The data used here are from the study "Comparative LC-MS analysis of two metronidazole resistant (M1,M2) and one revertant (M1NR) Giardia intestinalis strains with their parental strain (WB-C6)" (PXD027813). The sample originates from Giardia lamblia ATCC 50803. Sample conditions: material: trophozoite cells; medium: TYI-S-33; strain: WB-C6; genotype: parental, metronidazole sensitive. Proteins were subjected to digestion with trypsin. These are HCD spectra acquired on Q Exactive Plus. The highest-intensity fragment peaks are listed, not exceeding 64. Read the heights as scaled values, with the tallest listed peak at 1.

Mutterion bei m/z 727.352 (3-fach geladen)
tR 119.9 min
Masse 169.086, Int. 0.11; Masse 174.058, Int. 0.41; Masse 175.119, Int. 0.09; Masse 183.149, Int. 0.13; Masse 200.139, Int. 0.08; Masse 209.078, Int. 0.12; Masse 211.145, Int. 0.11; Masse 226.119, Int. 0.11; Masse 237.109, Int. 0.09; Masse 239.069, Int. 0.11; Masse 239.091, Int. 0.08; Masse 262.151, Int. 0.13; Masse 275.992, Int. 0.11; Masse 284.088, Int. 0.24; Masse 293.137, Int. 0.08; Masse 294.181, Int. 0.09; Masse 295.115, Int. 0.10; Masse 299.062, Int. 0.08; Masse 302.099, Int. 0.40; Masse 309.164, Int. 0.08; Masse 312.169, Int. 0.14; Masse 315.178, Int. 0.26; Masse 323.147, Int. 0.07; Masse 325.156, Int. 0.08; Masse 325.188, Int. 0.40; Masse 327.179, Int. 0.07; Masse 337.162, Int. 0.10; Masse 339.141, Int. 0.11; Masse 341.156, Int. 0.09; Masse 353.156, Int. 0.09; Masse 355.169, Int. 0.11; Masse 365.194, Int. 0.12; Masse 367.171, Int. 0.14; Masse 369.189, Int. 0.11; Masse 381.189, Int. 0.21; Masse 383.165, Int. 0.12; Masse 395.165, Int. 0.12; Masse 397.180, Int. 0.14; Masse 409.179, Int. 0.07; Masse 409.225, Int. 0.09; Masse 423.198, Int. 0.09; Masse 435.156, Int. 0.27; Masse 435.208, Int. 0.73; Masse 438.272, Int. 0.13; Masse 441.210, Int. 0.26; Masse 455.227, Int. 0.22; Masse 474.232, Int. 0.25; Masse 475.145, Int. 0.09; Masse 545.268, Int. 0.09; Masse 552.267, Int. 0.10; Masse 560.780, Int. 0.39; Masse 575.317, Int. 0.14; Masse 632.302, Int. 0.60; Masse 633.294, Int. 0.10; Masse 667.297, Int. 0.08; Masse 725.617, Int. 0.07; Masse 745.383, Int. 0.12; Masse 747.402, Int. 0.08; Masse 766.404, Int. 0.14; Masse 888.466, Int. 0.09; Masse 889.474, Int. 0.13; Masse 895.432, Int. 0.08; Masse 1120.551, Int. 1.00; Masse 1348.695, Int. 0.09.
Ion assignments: 1120.55 -> y10; 632.30 -> y6; 560.78 -> y10++; 474.23 -> y4; 262.15 -> y2; 745.38 -> y7; 545.27 -> y5; 175.12 -> y1
Plausible peptides:
* STTASDAVLDVM(ox)DLISAPDSR (90%)
Chemical formula: C89H150N24O37S; Matched intensity: 25%; Cleavages seen: 7 of 20; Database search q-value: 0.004; Protein match: GYF domain-containing protein (GL50803_0024485, A8BHE5); Residues: 131-151; Protein's organism: Giardia intestinalis